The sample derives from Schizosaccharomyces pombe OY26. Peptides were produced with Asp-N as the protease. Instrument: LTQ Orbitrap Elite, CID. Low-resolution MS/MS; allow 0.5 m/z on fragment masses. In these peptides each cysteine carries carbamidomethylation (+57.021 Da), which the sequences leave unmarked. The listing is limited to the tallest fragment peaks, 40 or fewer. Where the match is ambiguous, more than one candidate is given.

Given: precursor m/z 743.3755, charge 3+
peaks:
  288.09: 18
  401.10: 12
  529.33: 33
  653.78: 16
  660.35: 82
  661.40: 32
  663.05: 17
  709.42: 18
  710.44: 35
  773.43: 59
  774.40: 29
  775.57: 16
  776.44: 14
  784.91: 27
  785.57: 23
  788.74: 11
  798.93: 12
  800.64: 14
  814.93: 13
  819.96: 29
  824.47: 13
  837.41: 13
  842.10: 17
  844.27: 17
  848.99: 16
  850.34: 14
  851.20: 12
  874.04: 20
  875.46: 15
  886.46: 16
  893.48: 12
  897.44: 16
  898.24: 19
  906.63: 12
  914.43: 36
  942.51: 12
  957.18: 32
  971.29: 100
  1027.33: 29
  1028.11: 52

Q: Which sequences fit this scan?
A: DSLSEESYKDSTLIMQLLR
Chance of being right: 0.99
Other possibilities: nothing close

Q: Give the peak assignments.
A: 288.09 = y2 or a3 | 529.33 = y4 | 660.35 = y5 | 661.40 = y5+i | 773.43 = y6 | 774.40 = y6+i | 784.91 = b14²⁺ or y13²⁺ | 848.99 = y14²⁺ | 850.34 = b15²⁺ | 886.46 = y7 | 914.43 = b16²⁺ | 957.18 = y16²⁺ | 971.29 = b17²⁺ | 1027.33 = b18²⁺

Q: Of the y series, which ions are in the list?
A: y4, y5, y6, y7, y14 and y16.

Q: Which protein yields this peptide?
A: Checkpoint signal transducer rad24 (rad24, P42656), residues 209 to 227; it is shared, with other genes numbering 1.